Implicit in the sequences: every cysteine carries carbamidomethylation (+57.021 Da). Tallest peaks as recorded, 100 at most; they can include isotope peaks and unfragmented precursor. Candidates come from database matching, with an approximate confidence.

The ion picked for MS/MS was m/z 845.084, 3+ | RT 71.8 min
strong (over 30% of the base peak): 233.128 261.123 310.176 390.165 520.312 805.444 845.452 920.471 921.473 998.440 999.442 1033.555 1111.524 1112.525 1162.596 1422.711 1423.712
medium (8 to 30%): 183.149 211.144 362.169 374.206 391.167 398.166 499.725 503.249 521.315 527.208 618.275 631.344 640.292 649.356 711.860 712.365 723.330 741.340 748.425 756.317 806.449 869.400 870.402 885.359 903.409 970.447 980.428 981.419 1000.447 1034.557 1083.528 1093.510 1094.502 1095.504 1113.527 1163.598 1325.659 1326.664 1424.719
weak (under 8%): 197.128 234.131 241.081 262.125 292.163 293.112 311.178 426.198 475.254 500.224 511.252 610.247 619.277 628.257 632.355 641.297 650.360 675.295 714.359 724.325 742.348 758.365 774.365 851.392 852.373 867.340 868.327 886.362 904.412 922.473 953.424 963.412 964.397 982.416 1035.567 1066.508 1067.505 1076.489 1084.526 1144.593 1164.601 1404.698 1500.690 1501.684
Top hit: LPNGEETQELPYEIDGVEPIYK (prob. 98%)
Mods: none; Monoisotopic mass: 2532.2272 Da; Intensity explained: 88%; Backbone bonds with an ion: 16 of 21; Protein: Adenylosuccinate synthetase (purA, D8DZ16); Location: 351-372; Species: Segatella baroniae; Neutral mass: 2532.230 Da
Matched peaks: 183.149 -> a2, 211.144 -> b2, 233.128 -> int. PY-28, 234.131 -> int. PY-28 M+1, 261.123 -> int. PY, 262.125 -> int. PY M+1, 292.163 -> y2-18, 293.112 -> int. YE, 310.176 -> y2, 311.178 -> y2 M+1, 374.206 -> int. LPY, 390.165 -> int. PYE, 391.167 -> int. PYE M+1, 398.166 -> int. PNGE, 503.249 -> int. ELPY, 511.252 -> b5, 520.312 -> y4, 521.315 -> y4 M+1, 527.208 -> int. PNGEE, 618.275 -> int. PYEID, 619.277 -> int. PYEID M+1, 628.257 -> int. PNGEET, 631.344 -> y5-18, 640.292 -> b6, 641.297 -> b6 M+1, 649.356 -> y5, 650.360 -> y5 M+1, 675.295 -> int. PYEIDG, 711.860 -> y12^2, 712.365 -> y12^2 M+1, 723.330 -> b7-18, 741.340 -> b7, 742.348 -> b7 M+1, 748.425 -> y6, 805.444 -> y7, 806.449 -> y7 M+1, 851.392 -> b8-18, 852.373 -> b8-17, 869.400 -> b8, 870.402 -> b8 M+1, 920.471 -> y8, 921.473 -> y8 M+1, 922.473 -> y8 M+2, 970.447 -> a9, 980.428 -> b9-18, 981.419 -> b9-17, 982.416 -> b9-17 M+1, 998.440 -> b9, 999.442 -> b9 M+1, 1000.447 -> b9 M+2, 1033.555 -> y9, 1034.557 -> y9 M+1, 1035.567 -> y9 M+2, 1083.528 -> a10, 1084.526 -> a10 M+1, 1093.510 -> b10-18, 1094.502 -> b10-17, 1095.504 -> b10-17 M+1, 1111.524 -> b10, 1112.525 -> b10 M+1, 1113.527 -> b10 M+2, 1144.593 -> y10-18, 1162.596 -> y10, 1163.598 -> y10 M+1, 1164.601 -> y10 M+2, 1325.659 -> y11, 1326.664 -> y11 M+1, 1404.698 -> y12-18, 1422.711 -> y12, 1423.712 -> y12 M+1, 1424.719 -> y12 M+2, 1500.690 -> b13, 1501.684 -> b13 M+1

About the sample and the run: The sample was obtained from Segatella baroniae B14. Experimental condition: strain: B14; material: cells; medium: M2-B. Digested with trypsin. The measurements used Q Exactive HF as the mass spectrometer and HCD for fragmentation.